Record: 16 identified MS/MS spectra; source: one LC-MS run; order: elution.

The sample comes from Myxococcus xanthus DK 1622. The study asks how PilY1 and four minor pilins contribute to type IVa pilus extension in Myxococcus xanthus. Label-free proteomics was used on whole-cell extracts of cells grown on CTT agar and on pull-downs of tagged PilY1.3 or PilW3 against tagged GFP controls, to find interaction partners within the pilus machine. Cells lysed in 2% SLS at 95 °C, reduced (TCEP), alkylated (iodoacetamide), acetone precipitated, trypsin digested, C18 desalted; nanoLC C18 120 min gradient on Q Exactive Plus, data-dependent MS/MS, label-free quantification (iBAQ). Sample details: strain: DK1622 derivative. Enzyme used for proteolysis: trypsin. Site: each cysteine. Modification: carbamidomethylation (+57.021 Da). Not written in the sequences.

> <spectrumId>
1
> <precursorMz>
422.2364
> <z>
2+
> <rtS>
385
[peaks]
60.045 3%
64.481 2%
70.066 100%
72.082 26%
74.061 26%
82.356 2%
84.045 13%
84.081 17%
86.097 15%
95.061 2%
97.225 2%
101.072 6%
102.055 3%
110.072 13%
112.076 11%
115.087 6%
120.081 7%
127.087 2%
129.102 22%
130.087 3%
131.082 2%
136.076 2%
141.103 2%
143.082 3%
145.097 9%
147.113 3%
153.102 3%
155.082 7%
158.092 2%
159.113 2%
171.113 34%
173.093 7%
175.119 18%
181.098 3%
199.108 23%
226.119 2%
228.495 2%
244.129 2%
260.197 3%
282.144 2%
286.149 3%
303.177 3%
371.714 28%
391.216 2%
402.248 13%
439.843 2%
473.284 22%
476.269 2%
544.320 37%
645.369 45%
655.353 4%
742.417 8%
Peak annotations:
  175.12 y(1)
  303.18 y(2)
  402.25 y(3)
  473.28 y(4)
  544.32 y(5)
  645.37 y(6)
  742.42 y(7)
  371.71 y(7)(2+)
  199.11 b(2)
  158.09 y(1)-NH3
  286.15 y(2)-NH3
  181.10 b(2)-H2O
  282.14 b(3)-H2O
  74.06 a(1)
  171.11 a(2)
  115.09 int AA-CO
  143.08 int AA
  145.10 int TA-CO
  155.08 int TA-H2O
  173.09 int TA
  226.12 int TAA-H2O
  244.13 int TAA
  70.07 imm(P)
  72.08 imm(V)
  84.05 imm(Q-NH3)
  101.07 imm(Q)
Best match: TPTAAVQR
Estimated confidence: very high
Error: -3.3 ppm
Observed mass: 842.458 Da

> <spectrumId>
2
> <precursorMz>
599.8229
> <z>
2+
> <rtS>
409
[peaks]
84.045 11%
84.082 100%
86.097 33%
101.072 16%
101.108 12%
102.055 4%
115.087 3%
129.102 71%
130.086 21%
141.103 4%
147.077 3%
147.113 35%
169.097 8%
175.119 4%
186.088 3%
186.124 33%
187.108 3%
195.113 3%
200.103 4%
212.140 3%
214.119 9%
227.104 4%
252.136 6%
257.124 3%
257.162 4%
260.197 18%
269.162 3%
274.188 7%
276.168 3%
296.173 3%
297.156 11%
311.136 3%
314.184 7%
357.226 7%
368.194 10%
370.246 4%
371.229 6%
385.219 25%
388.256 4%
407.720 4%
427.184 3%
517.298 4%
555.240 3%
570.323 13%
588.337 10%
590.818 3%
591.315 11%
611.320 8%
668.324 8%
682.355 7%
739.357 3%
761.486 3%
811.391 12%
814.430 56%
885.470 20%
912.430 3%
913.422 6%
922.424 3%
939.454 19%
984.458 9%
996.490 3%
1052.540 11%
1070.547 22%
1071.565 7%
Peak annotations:
  147.11 y(1)
  260.20 y(2)
  388.26 y(3)
  517.30 y(4)
  588.34 y(5)
  814.43 y(7)
  407.72 y(7)(2+)
  885.47 y(8)
  1070.55 y(10)
  186.12 b(2)
  314.18 b(3)
  385.22 b(4)
  611.32 b(6)
  682.36 b(7)
  811.39 b(8)
  939.45 b(9)
  1052.54 b(10)
  129.10 y(1)-H2O
  130.09 y(1)-NH3
  370.25 y(3)-H2O
  371.23 y(3)-NH3
  570.32 y(5)-H2O
  996.49 y(9)-NH3
  169.10 b(2)-NH3
  296.17 b(3)-H2O
  297.16 b(3)-NH3
  368.19 b(4)-NH3
  922.42 b(9)-NH3
  101.11 a(1)
  357.23 a(4)
  590.82 prec-H2O(2+)
  591.32 prec-NH3(2+)
  186.09 int GQ
  200.10 int QA
  227.10 int PE
  257.12 int GQA
  427.18 int PEAE
  555.24 int PEAEQ
  668.32 int PEAEQL
  84.05 imm(E-H2O)
  84.08 imm(K-NH3)
  86.10 imm(L/I)
  101.07 imm(Q)
  102.06 imm(E)
Best match: KGQAPEAEQLK
Estimated confidence: very high
Error: -3.4 ppm
Observed mass: 1197.631 Da

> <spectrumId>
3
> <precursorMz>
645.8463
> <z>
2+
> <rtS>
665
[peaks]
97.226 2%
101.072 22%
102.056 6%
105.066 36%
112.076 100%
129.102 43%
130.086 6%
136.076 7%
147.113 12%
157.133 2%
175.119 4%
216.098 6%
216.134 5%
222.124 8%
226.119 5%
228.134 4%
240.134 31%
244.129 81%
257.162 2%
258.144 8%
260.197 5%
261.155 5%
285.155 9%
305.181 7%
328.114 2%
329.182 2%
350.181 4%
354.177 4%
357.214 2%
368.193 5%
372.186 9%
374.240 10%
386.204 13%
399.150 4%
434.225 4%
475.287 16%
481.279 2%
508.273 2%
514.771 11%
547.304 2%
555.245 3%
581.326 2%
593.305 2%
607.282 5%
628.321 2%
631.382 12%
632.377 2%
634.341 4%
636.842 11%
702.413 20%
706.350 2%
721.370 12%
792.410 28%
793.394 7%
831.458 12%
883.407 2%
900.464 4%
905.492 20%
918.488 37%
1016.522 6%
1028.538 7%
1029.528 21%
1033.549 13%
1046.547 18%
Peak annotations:
  147.11 y(1)
  305.18 y(3)
  434.23 y(4)
  547.30 y(5)
  634.34 y(6)
  721.37 y(7)
  792.41 y(8)
  905.49 y(9)
  1033.55 y(10)
  581.33 y(11)(2+)
  258.14 b(2)
  386.20 b(3)
  329.18 b(6)(2+)
  129.10 y(1)-H2O
  130.09 y(1)-NH3
  1016.52 y(10)-NH3
  508.27 y(10)-H2O(2+)
  240.13 b(2)-H2O
  368.19 b(3)-H2O
  481.28 b(4)-H2O
  102.06 a(1)
  636.84 prec-H2O(2+)
  101.07 imm(Q)
Best match: EKQIASSIESAK
Estimated confidence: very high
Error: -3.6 ppm
Observed mass: 1289.678 Da

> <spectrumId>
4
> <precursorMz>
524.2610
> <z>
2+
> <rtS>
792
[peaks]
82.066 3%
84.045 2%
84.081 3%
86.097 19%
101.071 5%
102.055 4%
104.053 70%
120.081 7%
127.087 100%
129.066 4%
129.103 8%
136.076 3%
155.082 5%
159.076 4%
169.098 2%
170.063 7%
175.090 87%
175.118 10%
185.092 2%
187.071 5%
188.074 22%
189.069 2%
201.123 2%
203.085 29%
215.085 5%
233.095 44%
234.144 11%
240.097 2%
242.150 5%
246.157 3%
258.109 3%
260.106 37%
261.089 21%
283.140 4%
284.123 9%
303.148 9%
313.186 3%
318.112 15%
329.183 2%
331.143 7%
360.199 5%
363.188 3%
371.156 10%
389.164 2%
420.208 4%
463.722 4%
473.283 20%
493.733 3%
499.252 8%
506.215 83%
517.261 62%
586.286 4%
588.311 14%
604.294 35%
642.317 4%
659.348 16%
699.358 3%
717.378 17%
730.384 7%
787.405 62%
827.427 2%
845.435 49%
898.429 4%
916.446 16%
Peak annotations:
  234.14 y(2)
  363.19 y(3)
  420.21 y(4)
  517.26 y(5)
  604.29 y(6)
  717.38 y(7)
  845.44 y(9)
  203.09 b(2)
  260.11 b(3)
  331.14 b(4)
  129.10 y(1)-H2O
  499.25 y(5)-H2O
  586.29 y(6)-H2O
  827.43 y(9)-H2O
  175.09 a(2)
  303.15 a(4)
  101.07 int GA-CO
  127.09 int PG-CO
  129.07 int GA
  155.08 int PG
  159.08 int GE-CO
  185.09 int SP
  187.07 int GE
  189.07 int MG
  201.12 int LS
  242.15 int GAL
  284.12 int PGE
  329.18 int GALS
  371.16 int SPGE
  84.05 imm(E-H2O)
  84.08 imm(K-NH3)
  86.10 imm(L/I)
  102.06 imm(E)
  104.05 imm(M)
Best match: AMGALSPGESK
Estimated confidence: very high
Error: +0.8 ppm
Observed mass: 1046.507 Da
Apparently also in the isolation window: MEGAADLNAR, charge 2, m/z 524.25; its peaks: y(1) 175.12, y(2) 246.16, b(2) 261.09, b(3) 318.11, y(3) 360.20, y(4) 473.28, y(5) 588.31, y(6) 659.35, y(7) 730.38, y(8) 787.41, y(9) 916.45

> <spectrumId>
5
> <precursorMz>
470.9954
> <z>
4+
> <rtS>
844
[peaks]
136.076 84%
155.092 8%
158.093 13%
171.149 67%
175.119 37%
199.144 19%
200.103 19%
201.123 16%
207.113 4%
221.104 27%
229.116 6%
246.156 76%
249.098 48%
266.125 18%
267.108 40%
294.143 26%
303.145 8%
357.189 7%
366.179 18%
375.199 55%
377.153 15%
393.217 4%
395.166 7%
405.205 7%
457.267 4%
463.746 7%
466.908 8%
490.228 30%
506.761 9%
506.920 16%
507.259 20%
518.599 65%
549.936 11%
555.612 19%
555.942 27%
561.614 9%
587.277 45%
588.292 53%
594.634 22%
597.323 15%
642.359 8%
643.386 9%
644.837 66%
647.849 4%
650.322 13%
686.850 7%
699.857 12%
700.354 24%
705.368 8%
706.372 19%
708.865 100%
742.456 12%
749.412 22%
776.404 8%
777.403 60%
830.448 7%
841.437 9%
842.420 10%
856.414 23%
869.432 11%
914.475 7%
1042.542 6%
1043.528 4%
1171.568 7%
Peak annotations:
  175.12 y(1)
  246.16 y(2)
  375.20 y(3)
  490.23 y(4)
  587.28 y(5)
  294.14 y(5)(2+)
  856.41 y(8)
  506.76 y(9)(2+)
  588.29 y(10)(2+)
  644.84 y(11)(2+)
  708.87 y(12)(2+)
  777.40 y(13)(2+)
  518.60 y(13)(3+)
  561.61 y(14)(3+)
  594.63 y(15)(3+)
  199.14 b(2)
  597.32 b(10)(2+)
  647.85 b(11)(2+)
  158.09 y(1)-NH3
  357.19 y(3)-H2O
  699.86 y(12)-H2O(2+)
  700.35 y(12)-NH3(2+)
  171.15 a(2)
  201.12 int VE-CO
  229.12 int VE
  249.10 int EH-H2O
  266.13 int HQ
  267.11 int EH
  366.18 int VEH
  395.17 int EHQ
  136.08 imm(Y)
Best match: VVEHQLYRPATPDEAR
Estimated confidence: very high
Error: -0.8 ppm
Observed mass: 1879.952 Da

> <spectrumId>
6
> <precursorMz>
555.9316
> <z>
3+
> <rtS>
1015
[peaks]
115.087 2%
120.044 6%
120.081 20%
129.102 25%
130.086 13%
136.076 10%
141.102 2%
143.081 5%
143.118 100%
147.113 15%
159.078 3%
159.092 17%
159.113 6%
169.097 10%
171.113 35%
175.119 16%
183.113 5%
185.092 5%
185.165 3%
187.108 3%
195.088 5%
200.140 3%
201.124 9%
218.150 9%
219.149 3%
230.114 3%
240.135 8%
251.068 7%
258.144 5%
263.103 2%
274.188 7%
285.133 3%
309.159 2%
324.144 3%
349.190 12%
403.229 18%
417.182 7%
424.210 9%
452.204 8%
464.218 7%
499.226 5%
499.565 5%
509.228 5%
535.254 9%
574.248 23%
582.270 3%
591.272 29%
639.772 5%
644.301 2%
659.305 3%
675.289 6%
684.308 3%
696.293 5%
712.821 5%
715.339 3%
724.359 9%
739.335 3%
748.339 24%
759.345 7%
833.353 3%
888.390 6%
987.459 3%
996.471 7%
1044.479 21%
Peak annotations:
  147.11 y(1)
  218.15 y(2)
  349.19 y(3)
  464.22 y(4)
  535.25 y(5)
  759.35 y(7)
  888.39 y(8)
  987.46 y(9)
  1044.48 y(10)
  591.27 y(11)(2+)
  684.31 y(12)(2+)
  712.82 y(13)(2+)
  748.34 y(14)(2+)
  499.23 y(14)(3+)
  171.11 b(2)
  659.31 b(13)(2+)
  129.10 y(1)-H2O
  130.09 y(1)-NH3
  200.14 y(2)-H2O
  201.12 y(2)-NH3
  582.27 y(11)-H2O(2+)
  739.34 y(14)-H2O(2+)
  143.12 a(2)
  195.09 int HG
  324.14 int WH
  452.20 int AGWH
  159.09 imm(W)
  499.57 y(14)(3+) 13C
Best match: AVAGWHGVESHADMAK
Estimated confidence: very high
Error: +0.0 ppm
Observed mass: 1664.773 Da

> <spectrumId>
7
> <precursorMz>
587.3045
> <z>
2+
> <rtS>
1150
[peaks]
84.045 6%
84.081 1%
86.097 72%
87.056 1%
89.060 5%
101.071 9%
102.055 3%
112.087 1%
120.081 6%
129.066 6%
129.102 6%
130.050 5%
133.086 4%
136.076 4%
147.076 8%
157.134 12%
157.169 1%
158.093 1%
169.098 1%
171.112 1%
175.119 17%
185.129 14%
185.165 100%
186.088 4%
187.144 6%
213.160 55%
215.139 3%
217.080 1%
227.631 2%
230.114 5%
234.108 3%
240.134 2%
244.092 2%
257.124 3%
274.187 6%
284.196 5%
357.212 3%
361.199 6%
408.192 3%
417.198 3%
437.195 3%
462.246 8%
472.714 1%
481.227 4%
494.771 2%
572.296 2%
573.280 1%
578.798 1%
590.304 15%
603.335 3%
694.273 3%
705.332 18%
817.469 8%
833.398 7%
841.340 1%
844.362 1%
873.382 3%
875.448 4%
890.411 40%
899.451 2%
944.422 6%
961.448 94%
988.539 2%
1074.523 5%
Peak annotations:
  175.12 y(1)
  361.20 y(2)
  462.25 y(3)
  590.30 y(4)
  705.33 y(5)
  833.40 y(6)
  417.20 y(6)(2+)
  890.41 y(7)
  961.45 y(8)
  481.23 y(8)(2+)
  1074.52 y(9)
  213.16 b(2)
  284.20 b(3)
  158.09 y(1)-NH3
  572.30 y(4)-H2O
  573.28 y(4)-NH3
  408.19 y(6)-H2O(2+)
  873.38 y(7)-NH3
  437.20 y(7)-NH3(2+)
  944.42 y(8)-NH3
  472.71 y(8)-NH3(2+)
  185.17 a(2)
  129.07 int AG
  157.13 int LA-CO
  185.13 int LA
  186.09 int GQ
  230.11 int QT
  244.09 int QD
  257.12 int AGQ
  84.05 imm(Q-NH3)
  86.10 imm(L/I)
  101.07 imm(Q)
  112.09 imm(R-NH3)
Best match: VLAGQDQTWR
Estimated confidence: very high
Error: +0.5 ppm
Observed mass: 1172.594 Da

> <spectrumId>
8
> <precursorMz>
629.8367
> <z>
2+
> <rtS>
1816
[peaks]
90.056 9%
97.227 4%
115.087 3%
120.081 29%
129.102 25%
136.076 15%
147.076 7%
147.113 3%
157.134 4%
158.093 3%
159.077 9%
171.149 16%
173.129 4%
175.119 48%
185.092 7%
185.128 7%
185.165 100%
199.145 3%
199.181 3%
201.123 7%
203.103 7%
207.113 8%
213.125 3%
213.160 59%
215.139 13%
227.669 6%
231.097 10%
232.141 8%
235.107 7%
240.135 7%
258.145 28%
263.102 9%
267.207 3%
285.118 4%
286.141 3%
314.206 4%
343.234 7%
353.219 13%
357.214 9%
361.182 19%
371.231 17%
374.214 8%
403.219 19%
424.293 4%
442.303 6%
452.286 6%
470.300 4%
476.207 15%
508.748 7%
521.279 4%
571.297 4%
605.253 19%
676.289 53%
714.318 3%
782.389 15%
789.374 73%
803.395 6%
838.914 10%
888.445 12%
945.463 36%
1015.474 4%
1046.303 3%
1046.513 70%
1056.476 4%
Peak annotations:
  175.12 y(1)
  361.18 y(3)
  476.21 y(4)
  605.25 y(5)
  676.29 y(6)
  789.37 y(7)
  888.45 y(8)
  945.46 y(9)
  1046.51 y(10)
  213.16 b(2)
  314.21 b(3)
  371.23 b(4)
  470.30 b(5)
  158.09 y(1)-NH3
  571.30 y(11)-H2O(2+)
  353.22 b(4)-H2O
  452.29 b(5)-H2O
  185.17 a(2)
  343.23 a(4)
  442.30 a(5)
  157.13 int LA-CO
  159.08 int TG
  185.13 int LA
  215.14 int LT
  240.14 int TGV-H2O
  258.15 int TGV
Best match: VLTGVLAEDADR
Estimated confidence: very high
Error: +1.9 ppm
Observed mass: 1257.659 Da

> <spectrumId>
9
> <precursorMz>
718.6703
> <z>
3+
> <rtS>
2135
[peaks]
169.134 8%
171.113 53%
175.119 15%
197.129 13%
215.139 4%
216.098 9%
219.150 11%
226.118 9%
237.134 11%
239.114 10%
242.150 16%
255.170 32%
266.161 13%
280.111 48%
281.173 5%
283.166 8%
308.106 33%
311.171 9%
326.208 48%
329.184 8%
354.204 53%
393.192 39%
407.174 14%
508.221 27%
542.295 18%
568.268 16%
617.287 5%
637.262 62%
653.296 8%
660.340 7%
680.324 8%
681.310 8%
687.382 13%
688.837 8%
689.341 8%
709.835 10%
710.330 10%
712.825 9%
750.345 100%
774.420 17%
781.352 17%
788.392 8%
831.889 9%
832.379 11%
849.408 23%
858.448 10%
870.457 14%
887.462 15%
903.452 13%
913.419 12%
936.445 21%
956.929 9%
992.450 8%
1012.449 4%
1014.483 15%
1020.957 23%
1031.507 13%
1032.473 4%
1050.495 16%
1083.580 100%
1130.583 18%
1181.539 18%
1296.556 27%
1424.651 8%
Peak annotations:
  175.12 y(1)
  393.19 y(3)
  508.22 y(4)
  637.26 y(5)
  750.35 y(6)
  849.41 y(7)
  936.45 y(8)
  1050.50 y(9)
  1181.54 y(10)
  1296.56 y(11)
  1424.65 y(12)
  712.83 y(12)(2+)
  781.35 y(13)(2+)
  831.89 y(14)(2+)
  913.42 y(15)(2+)
  956.93 y(16)(2+)
  992.45 y(17)(2+)
  1020.96 y(18)(2+)
  171.11 b(2)
  242.15 b(3)
  329.18 b(4)
  858.45 b(8)
  653.30 b(12)(2+)
  832.38 y(7)-NH3
  1032.47 y(9)-H2O
  1012.45 y(18)-NH3(2+)
  311.17 b(4)-H2O
  216.10 int GAS
  239.11 int TH
  266.16 int HK
Best match: LGASYTHKDMNSVIEDMSR
Estimated confidence: very high
Error: +0.4 ppm
Observed mass: 2152.989 Da

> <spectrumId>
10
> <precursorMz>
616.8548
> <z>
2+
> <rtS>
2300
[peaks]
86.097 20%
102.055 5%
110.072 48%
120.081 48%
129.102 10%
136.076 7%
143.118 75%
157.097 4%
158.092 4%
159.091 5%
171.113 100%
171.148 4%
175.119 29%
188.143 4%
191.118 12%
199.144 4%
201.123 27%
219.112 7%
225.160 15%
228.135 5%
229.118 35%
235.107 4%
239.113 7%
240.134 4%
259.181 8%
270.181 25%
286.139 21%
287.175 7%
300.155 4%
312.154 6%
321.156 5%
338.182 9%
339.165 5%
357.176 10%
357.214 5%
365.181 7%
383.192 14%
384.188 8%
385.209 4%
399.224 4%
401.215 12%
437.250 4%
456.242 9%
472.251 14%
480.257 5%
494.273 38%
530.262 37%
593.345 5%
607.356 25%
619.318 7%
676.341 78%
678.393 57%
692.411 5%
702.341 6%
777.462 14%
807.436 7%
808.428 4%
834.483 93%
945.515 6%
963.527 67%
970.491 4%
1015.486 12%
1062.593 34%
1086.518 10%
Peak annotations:
  175.12 y(1)
  338.18 y(2)
  437.25 y(3)
  494.27 y(4)
  607.36 y(5)
  678.39 y(6)
  777.46 y(7)
  834.48 y(8)
  963.53 y(9)
  1062.59 y(10)
  171.11 b(2)
  270.18 b(3)
  399.22 b(4)
  456.24 b(5)
  158.09 y(1)-NH3
  321.16 y(2)-NH3
  945.52 y(9)-H2O
  143.12 a(2)
  129.10 int GV-CO
  157.10 int GV
  171.15 int VV-CO
  199.14 int VV
  201.12 int VE-CO
  228.14 int GVA
  229.12 int VE
  286.14 int VEG
  357.18 int EGVA
  385.21 int VVEG
  86.10 imm(L/I)
  102.06 imm(E)
  136.08 imm(Y)
Best match: AVVEGVALGVYR
Estimated confidence: very high
Error: +2.1 ppm
Observed mass: 1231.695 Da

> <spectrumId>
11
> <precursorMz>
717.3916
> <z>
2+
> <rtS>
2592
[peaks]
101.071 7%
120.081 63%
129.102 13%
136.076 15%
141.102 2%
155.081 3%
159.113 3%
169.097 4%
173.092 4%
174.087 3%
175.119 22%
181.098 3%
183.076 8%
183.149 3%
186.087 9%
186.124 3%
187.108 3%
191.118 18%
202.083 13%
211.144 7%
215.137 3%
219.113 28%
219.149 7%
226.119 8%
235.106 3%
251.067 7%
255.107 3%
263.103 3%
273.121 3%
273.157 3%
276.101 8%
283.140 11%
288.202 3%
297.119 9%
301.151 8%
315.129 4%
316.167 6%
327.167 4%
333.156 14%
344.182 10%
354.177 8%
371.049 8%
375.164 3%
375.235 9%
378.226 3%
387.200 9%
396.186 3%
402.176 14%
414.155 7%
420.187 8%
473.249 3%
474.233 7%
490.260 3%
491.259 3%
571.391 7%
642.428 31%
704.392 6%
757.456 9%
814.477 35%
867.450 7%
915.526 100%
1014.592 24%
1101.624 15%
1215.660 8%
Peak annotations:
  175.12 y(1)
  288.20 y(2)
  571.39 y(5)
  642.43 y(6)
  757.46 y(7)
  814.48 y(8)
  915.53 y(9)
  1014.59 y(10)
  1101.62 y(11)
  1215.66 y(12)
  219.11 b(2)
  333.16 b(3)
  420.19 b(4)
  402.18 b(4)-H2O
  191.12 a(2)
  159.11 int SV-CO
  169.10 int SV-H2O
  174.09 int NS-CO
  186.09 int AN
  187.11 int SV
  202.08 int NS
  255.11 int ANS-H2O
  273.12 int ANS
  283.14 int NSV-H2O
  301.15 int NSV
  120.08 imm(F)
Best match: FANSVTGDAGLILR
Estimated confidence: very high
Error: +0.8 ppm
Observed mass: 1432.769 Da

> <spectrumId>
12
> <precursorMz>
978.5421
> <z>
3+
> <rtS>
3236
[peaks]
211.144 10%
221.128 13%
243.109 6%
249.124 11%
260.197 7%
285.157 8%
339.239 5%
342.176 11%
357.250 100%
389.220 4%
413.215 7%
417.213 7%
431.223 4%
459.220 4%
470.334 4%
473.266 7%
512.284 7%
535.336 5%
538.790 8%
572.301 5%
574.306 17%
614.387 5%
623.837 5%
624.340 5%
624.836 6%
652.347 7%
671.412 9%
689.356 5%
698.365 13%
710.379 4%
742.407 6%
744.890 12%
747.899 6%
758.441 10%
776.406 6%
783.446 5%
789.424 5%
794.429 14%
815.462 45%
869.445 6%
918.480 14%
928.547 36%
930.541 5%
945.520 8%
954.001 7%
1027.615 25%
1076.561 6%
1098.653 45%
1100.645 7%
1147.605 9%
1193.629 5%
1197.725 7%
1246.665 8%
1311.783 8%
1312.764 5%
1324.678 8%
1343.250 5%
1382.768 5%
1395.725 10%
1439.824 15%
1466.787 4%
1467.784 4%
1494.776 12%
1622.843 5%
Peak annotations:
  260.20 y(2)
  357.25 y(3)
  470.33 y(4)
  614.39 y(6)
  671.41 y(7)
  758.44 y(8)
  815.46 y(9)
  928.55 y(10)
  1027.62 y(11)
  1098.65 y(12)
  1197.73 y(13)
  1439.82 y(16)
  1343.25 y(29)(2+)
  249.12 b(2)
  417.21 b(4)
  783.45 b(7)
  1324.68 b(13)
  1395.73 b(14)
  698.37 b(14)(2+)
  747.90 b(15)(2+)
  776.41 b(16)(2+)
  1622.84 b(17)
  918.48 b(19)(2+)
  954.00 b(20)(2+)
  339.24 y(3)-H2O
  689.36 b(14)-H2O(2+)
  221.13 a(2)
  389.22 a(4)
  211.14 int PI
  243.11 int GNA
  285.16 int ANV
  342.18 int VGAN
  535.34 int PAPIR
Best match: FTPAPIRPGNAAMAVGANVAVIGSGSGIPLK
Estimated confidence: very high
Error: +3.0 ppm
Observed mass: 2932.604 Da

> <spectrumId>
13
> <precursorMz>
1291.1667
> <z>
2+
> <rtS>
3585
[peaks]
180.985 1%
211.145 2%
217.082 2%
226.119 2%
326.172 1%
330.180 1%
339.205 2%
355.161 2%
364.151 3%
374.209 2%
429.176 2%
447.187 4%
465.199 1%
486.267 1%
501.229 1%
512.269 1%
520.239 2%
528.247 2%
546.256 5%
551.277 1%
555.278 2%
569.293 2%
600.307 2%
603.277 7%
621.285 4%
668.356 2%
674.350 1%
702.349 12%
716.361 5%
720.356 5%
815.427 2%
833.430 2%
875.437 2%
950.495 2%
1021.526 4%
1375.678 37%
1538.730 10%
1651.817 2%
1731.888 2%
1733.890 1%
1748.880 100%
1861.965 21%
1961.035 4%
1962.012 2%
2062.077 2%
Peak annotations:
  950.50 y(10)
  1021.53 y(11)
  1375.68 y(14)
  1538.73 y(15)
  1651.82 y(16)
  1748.88 y(17)
  1861.97 y(18)
  1961.04 y(19)
  2062.08 y(20)
  520.24 b(5)
  621.29 b(6)
  720.36 b(7)
  226.12 b(3)-H2O
  355.16 b(4)-H2O
  603.28 b(6)-H2O
  702.35 b(7)-H2O
  815.43 b(8)-H2O
  211.15 int LP
  217.08 int SE
  364.15 int SEF
  374.21 int PLY
  465.20 int SEFT
Best match: GVSEFTVLPLYPQEAASSTASSLAR
Estimated confidence: high
Error: +4.5 ppm
Observed mass: 2580.319 Da

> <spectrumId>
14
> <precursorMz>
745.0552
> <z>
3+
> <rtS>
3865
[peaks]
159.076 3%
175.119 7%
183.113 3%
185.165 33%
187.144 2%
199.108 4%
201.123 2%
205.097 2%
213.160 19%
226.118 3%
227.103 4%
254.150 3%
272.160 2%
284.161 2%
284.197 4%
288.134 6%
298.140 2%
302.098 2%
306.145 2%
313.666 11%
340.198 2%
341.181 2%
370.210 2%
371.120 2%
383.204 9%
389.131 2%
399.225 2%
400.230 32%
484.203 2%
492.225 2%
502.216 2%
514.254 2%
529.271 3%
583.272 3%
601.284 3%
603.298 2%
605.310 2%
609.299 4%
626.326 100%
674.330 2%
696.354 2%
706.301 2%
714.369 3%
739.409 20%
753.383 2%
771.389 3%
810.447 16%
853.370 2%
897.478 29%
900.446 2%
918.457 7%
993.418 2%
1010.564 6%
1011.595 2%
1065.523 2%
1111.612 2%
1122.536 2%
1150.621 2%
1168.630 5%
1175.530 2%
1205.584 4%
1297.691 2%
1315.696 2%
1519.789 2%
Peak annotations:
  175.12 y(1)
  400.23 y(3)
  529.27 y(4)
  626.33 y(5)
  313.67 y(5)(2+)
  739.41 y(6)
  370.21 y(6)(2+)
  810.45 y(7)
  897.48 y(8)
  1010.56 y(9)
  1111.61 y(10)
  1168.63 y(11)
  1315.70 y(12)
  1519.79 y(14)
  213.16 b(2)
  284.20 b(3)
  399.23 b(4)
  514.25 b(5)
  601.28 b(6)
  714.37 b(7)
  771.39 b(8)
  918.46 b(9)
  1065.52 b(10)
  383.20 y(3)-NH3
  609.30 y(5)-NH3
  1150.62 y(11)-H2O
  1297.69 y(12)-H2O
  583.27 b(6)-H2O
  696.35 b(7)-H2O
  753.38 b(8)-H2O
  900.45 b(9)-H2O
  1205.58 b(12)-H2O
  185.17 a(2)
  159.08 int GT
  183.11 int SI-H2O
  199.11 int PE-CO
  201.12 int SI
  205.10 int GF
  226.12 int PQ
  227.10 int PE
  254.15 int GTL-H2O
  272.16 int GTL
  288.13 int FGT-H2O
  302.10 int ADD
  306.15 int FGT
  389.13 int ADDS
Best match: VIADDSIGFFGTLSALPEPQR
Estimated confidence: very high
Error: +0.5 ppm
Observed mass: 2232.144 Da

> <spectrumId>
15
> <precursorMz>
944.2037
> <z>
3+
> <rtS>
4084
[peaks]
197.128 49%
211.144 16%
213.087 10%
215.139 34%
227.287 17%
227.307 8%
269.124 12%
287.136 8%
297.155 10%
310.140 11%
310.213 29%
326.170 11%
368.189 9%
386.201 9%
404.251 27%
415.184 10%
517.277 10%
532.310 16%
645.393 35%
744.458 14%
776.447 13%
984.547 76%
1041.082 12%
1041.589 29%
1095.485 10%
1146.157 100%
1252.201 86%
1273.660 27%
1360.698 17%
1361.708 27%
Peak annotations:
  517.28 y(5)
  776.45 y(14)(2+)
  984.55 y(18)(2+)
  1041.08 y(19)(2+)
  1146.16 y(21)(2+)
  1252.20 y(23)(2+)
  215.14 b(2)
  197.13 b(2)-H2O
  310.21 b(3)-H2O
  211.14 int LP
  213.09 int PD
  310.14 int PDP
  326.17 int LPD
  1041.59 y(19)(2+) 13C
Best match: ITLPDPLISEVTPVREDLLLVPTSGR
Estimated confidence: high
Error: +1.5 ppm
Observed mass: 2829.589 Da

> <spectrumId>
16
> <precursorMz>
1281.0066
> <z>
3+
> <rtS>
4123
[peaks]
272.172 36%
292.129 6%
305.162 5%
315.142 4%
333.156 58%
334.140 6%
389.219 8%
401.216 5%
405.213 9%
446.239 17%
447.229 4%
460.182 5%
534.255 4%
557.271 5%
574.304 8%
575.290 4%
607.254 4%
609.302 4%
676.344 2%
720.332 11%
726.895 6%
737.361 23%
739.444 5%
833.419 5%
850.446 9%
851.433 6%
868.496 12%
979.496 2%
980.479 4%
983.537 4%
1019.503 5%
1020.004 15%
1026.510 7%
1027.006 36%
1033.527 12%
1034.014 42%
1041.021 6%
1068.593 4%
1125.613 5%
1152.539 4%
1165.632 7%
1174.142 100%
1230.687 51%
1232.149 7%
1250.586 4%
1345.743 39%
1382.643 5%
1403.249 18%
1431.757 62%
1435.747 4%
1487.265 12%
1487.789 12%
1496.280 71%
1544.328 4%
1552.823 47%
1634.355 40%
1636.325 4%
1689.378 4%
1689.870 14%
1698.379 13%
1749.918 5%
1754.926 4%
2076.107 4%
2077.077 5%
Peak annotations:
  272.17 y(2)
  401.22 y(3)
  726.90 y(14)(2+)
  868.50 y(17)(2+)
  983.54 y(19)(2+)
  1068.59 y(21)(2+)
  1125.61 y(22)(2+)
  1174.14 y(23)(2+)
  1230.69 y(24)(2+)
  1345.74 y(26)(2+)
  1403.25 y(27)(2+)
  1431.76 y(28)(2+)
  1496.28 y(29)(2+)
  1552.82 y(30)(2+)
  1634.36 y(31)(2+)
  1698.38 y(32)(2+)
  1754.93 y(33)(2+)
  333.16 b(3)
  446.24 b(4)
  574.30 b(5)
  737.36 b(6)
  850.45 b(7)
  979.50 b(8)
  1165.63 y(23)-NH3(2+)
  1487.27 y(29)-H2O(2+)
  1544.33 y(30)-NH3(2+)
  1689.38 y(32)-H2O(2+)
  1689.87 y(32)-NH3(2+)
  315.14 b(3)-H2O
  557.27 b(5)-NH3
  720.33 b(6)-NH3
  833.42 b(7)-NH3
  305.16 a(3)
  292.13 int QY
  389.22 int FIQ
  405.21 int IQY
  534.26 int QYIE
Best match: NAFIQYIEGDMVIPNAVTEGLISAANRPLVGVSEPR
Estimated confidence: high
Error: +2.6 ppm
Observed mass: 3839.998 Da